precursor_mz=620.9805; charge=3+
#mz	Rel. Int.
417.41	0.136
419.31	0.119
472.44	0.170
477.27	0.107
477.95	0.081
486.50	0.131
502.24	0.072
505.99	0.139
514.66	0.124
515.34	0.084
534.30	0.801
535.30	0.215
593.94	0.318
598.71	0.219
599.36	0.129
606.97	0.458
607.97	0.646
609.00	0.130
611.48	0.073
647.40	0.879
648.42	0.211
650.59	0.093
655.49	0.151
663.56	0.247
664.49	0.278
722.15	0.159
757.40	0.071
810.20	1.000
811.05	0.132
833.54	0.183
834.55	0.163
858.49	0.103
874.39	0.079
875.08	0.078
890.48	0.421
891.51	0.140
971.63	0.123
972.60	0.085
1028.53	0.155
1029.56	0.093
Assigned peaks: 419.31 y3; 534.30 y4; 647.40 y5; 833.54 y6; 417.41 y6(2+); 890.48 y7; 502.24 y8(2+); 810.20 y14(2+); 874.39 y15(2+); 757.40 b7; 858.49 b8; 971.63 b9; 486.50 b9(2+); 1028.53 b10; 514.66 b10(2+); 607.97 b11(2+); 664.49 b12(2+); 722.15 b13(2+); 505.99 b10-H2O(2+); 655.49 b12-H2O(2+); 535.30 y4 iso1; 648.42 y5 iso1; 891.51 y7 iso1; 972.60 b9 iso1; 1029.56 b10 iso1
ID: LEGDRDATLGWIDIMR (almost certain)
Mods: none
Formula: C80H129N23O26S
Error: -0.2 ppm
Bond coverage: 9 of 15
Measured neutral mass: 1859.920 Da
Residues the ladder does not order: G3-A7, I14-R16

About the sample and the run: Species in the dataset: Bathymodiolus thermophilus and Bathymodiolus azoricus. Sample conditions: material: gill tissue. The enzyme used for digestion was trypsin. Fragments were measured at unit resolution, so match them within 0.5 m/z.